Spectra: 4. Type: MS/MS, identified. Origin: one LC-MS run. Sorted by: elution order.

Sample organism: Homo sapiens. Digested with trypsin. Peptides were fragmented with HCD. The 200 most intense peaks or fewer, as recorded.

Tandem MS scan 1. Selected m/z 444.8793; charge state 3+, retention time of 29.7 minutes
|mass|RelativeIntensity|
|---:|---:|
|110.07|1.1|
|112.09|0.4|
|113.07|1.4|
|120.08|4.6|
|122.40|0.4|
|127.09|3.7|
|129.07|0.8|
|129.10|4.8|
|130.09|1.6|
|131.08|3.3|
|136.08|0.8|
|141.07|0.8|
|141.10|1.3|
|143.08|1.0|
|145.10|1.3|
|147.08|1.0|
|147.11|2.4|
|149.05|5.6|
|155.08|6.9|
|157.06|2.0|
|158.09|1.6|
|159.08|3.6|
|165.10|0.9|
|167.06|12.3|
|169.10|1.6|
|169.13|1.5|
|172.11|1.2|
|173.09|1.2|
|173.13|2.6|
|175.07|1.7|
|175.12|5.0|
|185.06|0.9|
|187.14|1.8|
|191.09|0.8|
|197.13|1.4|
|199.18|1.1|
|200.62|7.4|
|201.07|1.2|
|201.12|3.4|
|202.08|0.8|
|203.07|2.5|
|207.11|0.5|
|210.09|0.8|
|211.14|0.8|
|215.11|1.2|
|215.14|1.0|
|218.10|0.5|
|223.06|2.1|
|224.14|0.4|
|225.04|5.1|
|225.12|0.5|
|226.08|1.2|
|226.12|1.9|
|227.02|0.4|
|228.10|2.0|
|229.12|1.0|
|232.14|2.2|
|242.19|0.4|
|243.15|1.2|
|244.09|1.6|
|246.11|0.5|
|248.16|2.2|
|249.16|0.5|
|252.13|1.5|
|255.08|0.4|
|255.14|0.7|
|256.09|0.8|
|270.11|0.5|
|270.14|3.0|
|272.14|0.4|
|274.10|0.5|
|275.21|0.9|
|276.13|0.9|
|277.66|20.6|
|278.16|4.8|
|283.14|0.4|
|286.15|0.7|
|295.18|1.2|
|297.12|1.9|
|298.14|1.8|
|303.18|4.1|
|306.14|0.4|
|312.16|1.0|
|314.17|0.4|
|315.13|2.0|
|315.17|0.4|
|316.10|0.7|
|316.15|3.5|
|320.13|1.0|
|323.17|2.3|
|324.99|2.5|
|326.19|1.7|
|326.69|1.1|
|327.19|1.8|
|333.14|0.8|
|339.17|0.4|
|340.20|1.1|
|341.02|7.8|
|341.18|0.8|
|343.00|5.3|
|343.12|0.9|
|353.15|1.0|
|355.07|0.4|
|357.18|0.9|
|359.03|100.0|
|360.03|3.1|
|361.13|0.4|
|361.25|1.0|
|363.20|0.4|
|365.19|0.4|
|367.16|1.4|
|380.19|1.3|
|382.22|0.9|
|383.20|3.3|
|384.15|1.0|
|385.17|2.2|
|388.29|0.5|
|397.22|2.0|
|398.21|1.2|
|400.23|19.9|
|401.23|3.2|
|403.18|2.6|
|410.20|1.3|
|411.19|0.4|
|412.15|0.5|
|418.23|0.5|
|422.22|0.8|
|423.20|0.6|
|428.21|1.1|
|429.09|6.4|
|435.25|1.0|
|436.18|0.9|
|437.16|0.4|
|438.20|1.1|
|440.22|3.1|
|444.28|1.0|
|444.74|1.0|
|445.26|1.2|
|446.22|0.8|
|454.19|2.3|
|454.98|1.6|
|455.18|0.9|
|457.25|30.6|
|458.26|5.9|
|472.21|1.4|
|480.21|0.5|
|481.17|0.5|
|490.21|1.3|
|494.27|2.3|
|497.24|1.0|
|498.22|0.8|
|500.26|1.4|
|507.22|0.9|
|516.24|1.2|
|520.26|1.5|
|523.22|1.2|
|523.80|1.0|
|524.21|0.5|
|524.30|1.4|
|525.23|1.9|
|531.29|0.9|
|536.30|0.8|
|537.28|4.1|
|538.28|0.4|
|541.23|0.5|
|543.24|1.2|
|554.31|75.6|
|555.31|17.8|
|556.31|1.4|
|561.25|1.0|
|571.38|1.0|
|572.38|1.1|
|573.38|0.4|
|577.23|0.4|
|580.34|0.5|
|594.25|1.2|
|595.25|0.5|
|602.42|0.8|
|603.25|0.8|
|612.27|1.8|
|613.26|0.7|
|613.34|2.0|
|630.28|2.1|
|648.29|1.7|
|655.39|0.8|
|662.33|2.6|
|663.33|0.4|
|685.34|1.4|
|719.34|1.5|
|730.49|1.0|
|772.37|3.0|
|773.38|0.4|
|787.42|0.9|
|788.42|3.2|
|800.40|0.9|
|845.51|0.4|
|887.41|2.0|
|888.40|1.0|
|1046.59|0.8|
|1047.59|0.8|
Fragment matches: 175.12 (y1), 232.14 (y2), 303.18 (y3), 400.23 (y4), 200.62 (y4^2), 457.25 (y5), 554.31 (y6), 277.66 (y6^2), 685.34 (y7), 772.37 (y8), 887.41 (y9), 159.08 (b2), 246.11 (b3), 333.14 (b4), 561.25 (b6), 648.29 (b7), 158.09 (y1-NH3), 215.11 (y2-NH3), 286.15 (y3-NH3), 383.20 (y4-NH3), 440.22 (y5-NH3), 537.28 (y6-NH3), 141.07 (b2-H2O), 228.10 (b3-H2O), 315.13 (b4-H2O), 428.21 (b5-H2O), 543.24 (b6-H2O), 630.28 (b7-H2O), 131.08 (a2), 127.09 (int. PG-CO), 129.07 (int. AG), 141.10 (int. PA-CO), 147.08 (int. SS-CO), 155.08 (int. PG), 157.06 (int. SS-H2O), 169.10 (int. PA), 173.13 (int. SL-CO), 175.07 (int. SS), 185.06 (int. DS-H2O), 201.12 (int. SL), 203.07 (int. DS), 226.12 (int. GPA), 229.12 (int. LD), 252.13 (int. PGP), 283.14 (int. GPAG), 298.14 (int. SLD-H2O), 316.15 (int. SLD), 323.17 (int. PGPA), 380.19 (int. PGPAG), 403.18 (int. SSLD), 112.09 (immonium R-NH3), 278.16 (y6^2+i), 401.23 (y4+i), 458.26 (y5+i), 538.28 (y6-NH3+i), 555.31 (y6+i), 556.31 (y6+2i), 773.38 (y8+i), 888.40 (y9+i)
Sequence: ASSSLDSMPGPAGR
Confidence: 99%
Could also be: none in contention

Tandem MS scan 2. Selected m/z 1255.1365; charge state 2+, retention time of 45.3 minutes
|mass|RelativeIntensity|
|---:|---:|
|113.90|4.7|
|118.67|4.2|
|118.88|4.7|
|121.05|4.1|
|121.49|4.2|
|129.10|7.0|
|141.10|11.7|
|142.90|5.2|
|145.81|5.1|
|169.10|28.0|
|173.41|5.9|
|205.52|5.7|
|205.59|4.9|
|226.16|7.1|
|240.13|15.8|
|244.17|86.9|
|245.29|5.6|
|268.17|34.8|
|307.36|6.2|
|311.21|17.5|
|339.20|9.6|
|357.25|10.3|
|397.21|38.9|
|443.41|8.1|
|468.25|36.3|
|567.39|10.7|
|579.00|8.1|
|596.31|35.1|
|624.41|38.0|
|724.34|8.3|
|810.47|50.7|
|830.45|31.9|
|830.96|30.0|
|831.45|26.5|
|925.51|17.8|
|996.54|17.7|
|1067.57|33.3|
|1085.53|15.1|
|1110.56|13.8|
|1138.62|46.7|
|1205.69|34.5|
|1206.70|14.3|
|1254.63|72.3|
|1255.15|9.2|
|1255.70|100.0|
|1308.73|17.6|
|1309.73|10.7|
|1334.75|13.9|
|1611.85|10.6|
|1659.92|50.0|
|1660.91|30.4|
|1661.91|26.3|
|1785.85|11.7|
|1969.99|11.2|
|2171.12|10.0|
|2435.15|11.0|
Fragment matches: 244.17 (y2), 357.25 (y3), 567.39 (y5), 624.41 (y6), 810.47 (y8), 925.51 (y9), 996.54 (y10), 1067.57 (y11), 1138.62 (y12), 1308.73 (y14), 1969.99 (y22), 1085.53 (y24^2), 169.10 (b2), 240.13 (b3), 339.20 (b4), 468.25 (b5), 596.31 (b7), 129.10 (y1-H2O), 226.16 (y2-H2O), 141.10 (a2), 311.21 (a4), 1254.63 (prec^2), 268.17 (int. PAV), 397.21 (int. PAVE), 1309.73 (y14+i)
Sequence: APAVEAGAGSSSSQGLAAADGEGPLLPK isolated at M+1
Confidence: 90%
Could also be: none in contention

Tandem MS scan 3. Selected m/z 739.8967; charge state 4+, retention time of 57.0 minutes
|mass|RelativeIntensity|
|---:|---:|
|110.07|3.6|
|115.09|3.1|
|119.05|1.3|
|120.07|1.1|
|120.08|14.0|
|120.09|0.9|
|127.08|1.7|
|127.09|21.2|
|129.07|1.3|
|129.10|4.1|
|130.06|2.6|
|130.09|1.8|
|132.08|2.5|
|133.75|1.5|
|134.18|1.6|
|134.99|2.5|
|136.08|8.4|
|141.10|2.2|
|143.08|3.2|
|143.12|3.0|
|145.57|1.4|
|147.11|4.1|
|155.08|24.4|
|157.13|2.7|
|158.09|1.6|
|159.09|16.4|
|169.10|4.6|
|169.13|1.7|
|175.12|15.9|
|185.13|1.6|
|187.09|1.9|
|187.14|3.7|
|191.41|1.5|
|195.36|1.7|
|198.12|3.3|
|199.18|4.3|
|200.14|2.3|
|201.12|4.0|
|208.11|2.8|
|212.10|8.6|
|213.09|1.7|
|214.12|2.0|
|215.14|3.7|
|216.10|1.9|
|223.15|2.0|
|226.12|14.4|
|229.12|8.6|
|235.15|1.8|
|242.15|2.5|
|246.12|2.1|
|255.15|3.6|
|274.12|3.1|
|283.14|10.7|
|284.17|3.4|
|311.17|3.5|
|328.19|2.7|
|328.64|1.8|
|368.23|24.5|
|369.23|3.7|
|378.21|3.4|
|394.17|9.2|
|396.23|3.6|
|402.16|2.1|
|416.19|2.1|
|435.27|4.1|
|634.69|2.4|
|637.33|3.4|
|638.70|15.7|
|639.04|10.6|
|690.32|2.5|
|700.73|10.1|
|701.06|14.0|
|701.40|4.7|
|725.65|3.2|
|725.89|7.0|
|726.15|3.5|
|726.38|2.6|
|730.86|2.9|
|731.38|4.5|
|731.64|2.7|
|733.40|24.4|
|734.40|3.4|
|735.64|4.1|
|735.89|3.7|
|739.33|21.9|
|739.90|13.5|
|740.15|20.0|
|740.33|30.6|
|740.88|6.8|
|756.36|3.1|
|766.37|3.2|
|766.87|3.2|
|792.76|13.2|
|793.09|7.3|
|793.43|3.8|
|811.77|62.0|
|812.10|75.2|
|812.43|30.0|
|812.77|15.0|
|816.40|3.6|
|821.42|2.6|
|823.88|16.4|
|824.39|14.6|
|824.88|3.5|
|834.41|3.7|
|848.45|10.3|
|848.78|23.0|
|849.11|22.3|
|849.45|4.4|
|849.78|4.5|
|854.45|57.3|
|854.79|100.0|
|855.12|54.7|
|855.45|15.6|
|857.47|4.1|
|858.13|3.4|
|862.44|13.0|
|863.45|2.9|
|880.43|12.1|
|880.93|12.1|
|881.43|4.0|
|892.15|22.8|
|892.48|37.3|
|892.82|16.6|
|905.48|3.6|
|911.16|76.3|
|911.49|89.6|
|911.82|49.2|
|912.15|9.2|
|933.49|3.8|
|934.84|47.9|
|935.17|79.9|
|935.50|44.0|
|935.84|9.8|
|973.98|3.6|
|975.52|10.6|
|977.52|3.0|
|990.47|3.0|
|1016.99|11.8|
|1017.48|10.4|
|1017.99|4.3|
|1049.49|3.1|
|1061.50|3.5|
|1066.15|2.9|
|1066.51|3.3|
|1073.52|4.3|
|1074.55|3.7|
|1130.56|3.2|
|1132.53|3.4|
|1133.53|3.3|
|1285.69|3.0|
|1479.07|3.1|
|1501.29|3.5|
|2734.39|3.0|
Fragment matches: 175.12 (y1), 857.47 (y7), 638.70 (y16^3), 700.73 (y18^3), 792.76 (y20^3), 811.77 (y21^3), 854.45 (y22^3), 892.15 (y23^3), 911.16 (y24^3), 934.84 (y25^3), 725.65 (y26^4), 155.08 (b2), 226.12 (b3), 283.14 (b4), 396.23 (b5), 158.09 (y1-NH3), 208.11 (b3-H2O), 378.21 (b5-H2O), 127.09 (a2), 198.12 (a3), 255.15 (a4), 368.23 (a5), 735.64 (prec-NH3^4), 739.90 (prec^4), 129.07 (int. AG), 141.10 (int. PA-CO), 169.10 (int. PA), 187.14 (int. LT-CO), 215.14 (int. LT), 242.15 (int. LQ), 120.08 (immonium F), 136.08 (immonium Y), 369.23 (a5+i), 639.04 (y16^3+i), 701.06 (y18^3+i), 701.40 (y18^3+2i), 725.89 (y26^4+i), 735.89 (prec-NH3^4+i), 740.15 (prec^4+i), 793.09 (y20^3+i), 793.43 (y20^3+2i), 812.10 (y21^3+i), 812.43 (y21^3+2i), 812.77 (y21^3+3i), 854.79 (y22^3+i), 855.12 (y22^3+2i), 892.48 (y23^3+i), 892.82 (y23^3+2i), 911.49 (y24^3+i), 911.82 (y24^3+2i), 912.15 (y24^3+3i), 935.17 (y25^3+i), 935.50 (y25^3+2i), 935.84 (y25^3+3i)
Sequence: GPAGLQGFEGELRGYAVQRLPELLTER
Confidence: 90%
Could also be: none in contention

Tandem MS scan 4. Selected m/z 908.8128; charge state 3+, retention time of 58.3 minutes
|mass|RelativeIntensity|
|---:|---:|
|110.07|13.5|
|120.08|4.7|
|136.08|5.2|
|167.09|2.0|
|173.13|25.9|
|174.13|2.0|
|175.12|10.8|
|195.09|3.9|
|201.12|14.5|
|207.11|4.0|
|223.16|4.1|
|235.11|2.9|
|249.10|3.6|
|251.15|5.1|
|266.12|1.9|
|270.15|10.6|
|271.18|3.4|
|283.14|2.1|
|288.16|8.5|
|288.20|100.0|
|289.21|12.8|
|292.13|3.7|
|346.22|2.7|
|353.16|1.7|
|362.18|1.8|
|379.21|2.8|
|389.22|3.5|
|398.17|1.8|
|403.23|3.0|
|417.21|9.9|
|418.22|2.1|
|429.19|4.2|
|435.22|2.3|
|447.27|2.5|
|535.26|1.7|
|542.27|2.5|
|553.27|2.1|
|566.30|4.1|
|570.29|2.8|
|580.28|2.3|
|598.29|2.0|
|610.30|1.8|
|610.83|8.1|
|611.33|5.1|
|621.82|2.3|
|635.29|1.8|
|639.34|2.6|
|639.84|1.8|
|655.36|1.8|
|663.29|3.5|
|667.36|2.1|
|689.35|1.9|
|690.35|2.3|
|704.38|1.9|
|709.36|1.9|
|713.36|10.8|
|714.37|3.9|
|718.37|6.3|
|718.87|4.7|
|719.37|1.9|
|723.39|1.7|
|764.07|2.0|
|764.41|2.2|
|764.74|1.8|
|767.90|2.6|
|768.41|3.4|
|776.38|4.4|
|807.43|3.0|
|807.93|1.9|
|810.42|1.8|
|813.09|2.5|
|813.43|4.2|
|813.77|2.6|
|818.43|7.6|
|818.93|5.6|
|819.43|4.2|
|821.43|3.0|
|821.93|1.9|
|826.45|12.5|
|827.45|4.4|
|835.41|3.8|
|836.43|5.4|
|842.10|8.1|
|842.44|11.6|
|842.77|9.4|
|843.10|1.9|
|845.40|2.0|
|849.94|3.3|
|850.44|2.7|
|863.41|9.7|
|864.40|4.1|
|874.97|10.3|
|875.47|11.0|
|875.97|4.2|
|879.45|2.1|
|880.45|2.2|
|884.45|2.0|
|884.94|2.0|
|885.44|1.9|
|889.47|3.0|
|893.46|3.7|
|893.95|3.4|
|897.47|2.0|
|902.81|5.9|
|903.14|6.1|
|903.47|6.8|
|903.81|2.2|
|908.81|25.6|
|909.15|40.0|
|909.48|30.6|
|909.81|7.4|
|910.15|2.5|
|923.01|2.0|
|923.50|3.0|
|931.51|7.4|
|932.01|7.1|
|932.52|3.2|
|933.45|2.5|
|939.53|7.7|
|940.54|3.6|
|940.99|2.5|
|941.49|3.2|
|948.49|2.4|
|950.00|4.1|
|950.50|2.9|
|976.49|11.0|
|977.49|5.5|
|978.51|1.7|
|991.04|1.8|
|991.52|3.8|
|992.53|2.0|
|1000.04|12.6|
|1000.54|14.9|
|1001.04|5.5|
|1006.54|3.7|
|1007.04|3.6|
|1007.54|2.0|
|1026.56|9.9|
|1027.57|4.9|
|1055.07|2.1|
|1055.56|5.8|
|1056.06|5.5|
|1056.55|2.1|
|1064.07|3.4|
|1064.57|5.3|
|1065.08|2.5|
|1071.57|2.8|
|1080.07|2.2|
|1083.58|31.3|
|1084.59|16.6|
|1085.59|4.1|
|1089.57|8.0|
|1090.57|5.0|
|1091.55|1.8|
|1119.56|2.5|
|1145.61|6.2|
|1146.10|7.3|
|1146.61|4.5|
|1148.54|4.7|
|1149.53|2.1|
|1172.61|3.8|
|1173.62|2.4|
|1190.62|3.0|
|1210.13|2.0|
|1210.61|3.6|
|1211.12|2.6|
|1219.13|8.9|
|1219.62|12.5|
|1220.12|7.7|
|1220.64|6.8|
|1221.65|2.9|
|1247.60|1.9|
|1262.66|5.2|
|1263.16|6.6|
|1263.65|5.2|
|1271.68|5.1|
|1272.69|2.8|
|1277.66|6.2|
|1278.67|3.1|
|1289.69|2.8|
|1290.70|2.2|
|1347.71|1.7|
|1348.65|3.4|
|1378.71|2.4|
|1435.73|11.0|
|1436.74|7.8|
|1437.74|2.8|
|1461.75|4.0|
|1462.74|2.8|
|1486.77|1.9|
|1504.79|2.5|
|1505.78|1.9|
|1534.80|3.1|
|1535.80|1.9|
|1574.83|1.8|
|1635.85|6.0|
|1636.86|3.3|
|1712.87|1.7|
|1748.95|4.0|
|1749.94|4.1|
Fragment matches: 175.12 (y1), 288.20 (y2), 403.23 (y3), 566.30 (y4), 713.36 (y5), 826.45 (y6), 939.53 (y7), 1026.56 (y8), 1083.58 (y9), 610.83 (y10^2), 1277.66 (y11), 639.34 (y11^2), 1378.71 (y12), 1435.73 (y13), 718.37 (y13^2), 1534.80 (y14), 767.90 (y14^2), 1635.85 (y15), 818.43 (y15^2), 1748.95 (y16), 874.97 (y16^2), 931.51 (y17^2), 1000.04 (y18^2), 1064.07 (y19^2), 1145.61 (y20^2), 813.09 (y21^3), 1262.66 (y22^2), 842.10 (y22^3), 201.12 (b2), 288.16 (b3), 435.22 (b4), 598.29 (b5), 863.41 (b7), 976.49 (b8), 1089.57 (b9), 1190.62 (b10), 1289.69 (b11), 1504.79 (b14), 821.43 (b15^2), 849.94 (b16^2), 893.46 (b17^2), 950.00 (b18^2), 1006.54 (b19^2), 1080.07 (b20^2), 1219.13 (b22^2), 271.18 (y2-NH3), 709.36 (y13-H2O^2), 923.01 (y17-NH3^2), 991.04 (y18-H2O^2), 991.52 (y18-NH3^2), 1055.07 (y19-H2O^2), 1055.56 (y19-NH3^2), 270.15 (b3-H2O), 417.21 (b4-H2O), 580.28 (b5-H2O), 845.40 (b7-H2O), 1071.57 (b9-H2O), 1172.61 (b10-H2O), 1271.68 (b11-H2O), 1486.77 (b14-H2O), 884.45 (b17-H2O^2), 940.99 (b18-H2O^2), 941.49 (b18-NH3^2), 1210.61 (b22-NH3^2), 173.13 (a2), 570.29 (a5), 835.41 (a7), 948.49 (a8), 902.81 (prec-H2O^3), 908.81 (prec^3), 167.09 (int. GH-CO), 195.09 (int. GH), 207.11 (int. SF-CO), 223.16 (int. HI-CO), 235.11 (int. SF), 251.15 (int. HI), 266.12 (int. QH), 292.13 (int. YQ), 353.16 (int. GTGH), 379.21 (int. QHI), 429.19 (int. YQH), 542.27 (int. YQHI), 110.07 (immonium H), 120.08 (immonium F), 136.08 (immonium Y), 174.13 (a2+i), 289.21 (y2+i), 418.22 (b4-H2O+i), 611.33 (y10^2+i), 639.84 (y11^2+i), 714.37 (y5+i), 718.87 (y13^2+i), 719.37 (y13^2+2i), 768.41 (y14^2+i), 813.43 (y21^3+i), 813.77 (y21^3+2i), 818.93 (y15^2+i), 819.43 (y15^2+2i), 821.93 (b15^2+i), 827.45 (y6+i), 842.44 (y22^3+i), 842.77 (y22^3+2i), 843.10 (y22^3+3i), 850.44 (b16^2+i), 864.40 (b7+i), 875.47 (y16^2+i), 875.97 (y16^2+2i), 884.94 (b17-H2O^2+i), 885.44 (b17-H2O^2+2i), 893.95 (b17^2+i), 903.14 (prec-H2O^3+i), 903.47 (prec-H2O^3+2i), 903.81 (prec-H2O^3+3i), 909.15 (prec^3+i), 909.48 (prec^3+2i), 909.81 (prec^3+3i), 932.01 (y17^2+i), 932.52 (y17^2+2i), 940.54 (y7+i), 950.50 (b18^2+i), 977.49 (b8+i), 1000.54 (y18^2+i), 1001.04 (y18^2+2i), 1007.04 (b19^2+i), 1007.54 (b19^2+2i), 1027.57 (y8+i), 1056.06 (y19-NH3^2+i), 1064.57 (y19^2+i), 1065.08 (y19^2+2i), 1084.59 (y9+i), 1085.59 (y9+2i), 1090.57 (b9+i), 1146.10 (y20^2+i), 1146.61 (y20^2+2i), 1173.62 (b10-H2O+i), 1211.12 (b22-NH3^2+i), 1219.62 (b22^2+i), 1220.12 (b22^2+2i), 1263.16 (y22^2+i), 1263.65 (y22^2+2i), 1272.69 (b11-H2O+i), 1278.67 (y11+i), 1436.74 (y13+i), 1437.74 (y13+2i), 1505.78 (b14+i), 1535.80 (y14+i), 1636.86 (y15+i)
Sequence: SLSFYQHIITVGTGHGSLLFYDIR
Confidence: 99%
Could also be: none in contention